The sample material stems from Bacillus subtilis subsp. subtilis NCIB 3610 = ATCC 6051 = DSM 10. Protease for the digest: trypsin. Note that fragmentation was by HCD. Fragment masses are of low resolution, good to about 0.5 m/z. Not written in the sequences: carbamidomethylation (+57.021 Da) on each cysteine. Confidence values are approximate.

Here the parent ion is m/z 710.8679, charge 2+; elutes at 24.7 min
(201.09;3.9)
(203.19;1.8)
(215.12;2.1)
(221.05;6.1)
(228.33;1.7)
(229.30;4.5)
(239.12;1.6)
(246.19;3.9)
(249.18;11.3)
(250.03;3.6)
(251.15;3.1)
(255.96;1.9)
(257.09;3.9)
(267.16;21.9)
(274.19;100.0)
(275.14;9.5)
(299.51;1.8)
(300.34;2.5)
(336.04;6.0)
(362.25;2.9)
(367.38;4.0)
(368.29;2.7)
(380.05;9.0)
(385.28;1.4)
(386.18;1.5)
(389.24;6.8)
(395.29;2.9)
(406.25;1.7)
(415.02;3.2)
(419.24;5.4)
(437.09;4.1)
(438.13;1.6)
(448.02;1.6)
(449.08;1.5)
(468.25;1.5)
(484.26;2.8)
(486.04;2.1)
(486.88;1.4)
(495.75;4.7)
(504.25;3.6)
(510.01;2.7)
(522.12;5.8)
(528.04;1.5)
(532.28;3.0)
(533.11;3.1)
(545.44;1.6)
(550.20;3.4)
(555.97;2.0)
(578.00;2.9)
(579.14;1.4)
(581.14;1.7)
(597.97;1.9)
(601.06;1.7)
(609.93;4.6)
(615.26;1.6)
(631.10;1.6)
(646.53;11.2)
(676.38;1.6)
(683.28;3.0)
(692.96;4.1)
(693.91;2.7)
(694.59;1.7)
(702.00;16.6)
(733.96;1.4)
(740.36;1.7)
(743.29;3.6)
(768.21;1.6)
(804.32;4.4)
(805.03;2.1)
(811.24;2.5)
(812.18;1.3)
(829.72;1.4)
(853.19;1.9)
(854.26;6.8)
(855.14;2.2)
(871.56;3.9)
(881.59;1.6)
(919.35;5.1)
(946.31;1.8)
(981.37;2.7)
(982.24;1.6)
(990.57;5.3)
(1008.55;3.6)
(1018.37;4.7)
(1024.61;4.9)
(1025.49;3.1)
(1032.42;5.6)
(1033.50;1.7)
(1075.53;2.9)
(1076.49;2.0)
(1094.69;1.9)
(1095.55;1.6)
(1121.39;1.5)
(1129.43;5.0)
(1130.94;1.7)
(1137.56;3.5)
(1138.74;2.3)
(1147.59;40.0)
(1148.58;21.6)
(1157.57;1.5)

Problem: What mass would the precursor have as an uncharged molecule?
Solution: By the relation M = (m/z − 1.00728) × 2, M is 1419.721 Da.

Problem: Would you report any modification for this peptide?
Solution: No, nothing to report.

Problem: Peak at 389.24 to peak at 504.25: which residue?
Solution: Observed difference: 115.01. Matching residue: aspartate (D). Residue mass: 115.03.

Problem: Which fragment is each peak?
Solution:
mz,ion
274.19,y2
389.24,y3
504.25,y4
871.56,y7
646.53,y11(2+)
267.16,b2
380.05,b3
1147.59,b10
1024.61,y9-NH3
1137.56,y10-NH3
249.18,b2-H2O
362.25,b3-H2O
419.24,b4-H2O
532.28,b5-H2O
743.29,b7-H2O
702.00,p-H2O(2+)
1025.49,y9-NH3 M+1
1138.74,y10-NH3 M+1
1148.58,b10 M+1

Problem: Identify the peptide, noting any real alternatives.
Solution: EHLGLPNRDDVR (prob. 99%)

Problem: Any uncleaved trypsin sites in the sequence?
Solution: 1 found, after R8.

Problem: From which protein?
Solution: Phosphomethylpyrimidine synthase (thiC, P45740), residues 458 to 469.

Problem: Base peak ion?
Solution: It is y2 at m/z 274.19: the last 2 residues (VR), charge 1+.